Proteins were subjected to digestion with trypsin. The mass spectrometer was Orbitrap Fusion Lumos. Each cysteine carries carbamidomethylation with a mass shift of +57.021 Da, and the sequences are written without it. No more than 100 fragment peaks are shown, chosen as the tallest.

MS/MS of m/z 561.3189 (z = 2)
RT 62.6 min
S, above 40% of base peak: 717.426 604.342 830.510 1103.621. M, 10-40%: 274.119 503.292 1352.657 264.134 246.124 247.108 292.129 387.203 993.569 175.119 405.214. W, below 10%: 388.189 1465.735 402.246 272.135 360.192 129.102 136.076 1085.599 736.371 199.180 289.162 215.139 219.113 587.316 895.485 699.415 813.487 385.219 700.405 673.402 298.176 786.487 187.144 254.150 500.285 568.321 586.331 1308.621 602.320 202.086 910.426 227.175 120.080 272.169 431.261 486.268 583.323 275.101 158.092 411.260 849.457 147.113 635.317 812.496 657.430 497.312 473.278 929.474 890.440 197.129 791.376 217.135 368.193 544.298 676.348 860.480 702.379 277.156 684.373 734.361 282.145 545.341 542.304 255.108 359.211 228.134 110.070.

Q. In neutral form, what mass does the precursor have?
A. Neutral mass = 2 × (m/z − 1.00728) = 1120.623 Da.

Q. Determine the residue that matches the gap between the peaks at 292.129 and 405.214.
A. With a residue mass of 113.084, leucine or isoleucine (L/I) matches the gap of 113.085.

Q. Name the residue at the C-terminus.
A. It is arginine (R).

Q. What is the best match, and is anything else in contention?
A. QYIITTINR (confidence 99%)

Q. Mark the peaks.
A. 136.08 = immonium Y; 158.09 = y1-NH3; 175.12 = y1; 187.14 = int IT-CO; 197.13 = int IT-H2O; 199.18 = int II-CO; 215.14 = int IT; 227.18 = int II; 228.13 = int IN; 264.13 = a2; 272.14 = y2-NH3; 274.12 = b2-H2O; 275.10 = b2-NH3; 277.16 = int YI; 289.16 = y2; 292.13 = b2; 385.22 = y3-NH3; 387.20 = b3-H2O; 388.19 = b3-NH3; 402.25 = y3; 405.21 = b3; 486.27 = y4-NH3; 500.29 = b4-H2O; 503.29 = y4; 586.33 = y5-H2O; 587.32 = y5-NH3; 602.32 = b5-NH3; 604.34 = y5; 699.42 = y6-H2O; 700.41 = y6-NH3; 702.38 = b6-H2O; 717.43 = y6; 812.50 = y7-H2O; 813.49 = y7-NH3; 830.51 = y7; 993.57 = y8

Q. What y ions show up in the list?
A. y1, y2, y3, y4, y5, y6, y7 and y8.

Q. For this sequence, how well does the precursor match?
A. theoretical_mz=561.3193; error=-0.7 ppm.

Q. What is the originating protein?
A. Condensin complex subunit 1 C-terminal domain-containing protein (g.12729, A0A1B6ESR5, Cuerna arida), residues 240 to 248.

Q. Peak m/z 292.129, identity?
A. At m/z 292.129: b2, corresponding to the first 2 residues (QY), charge 1+.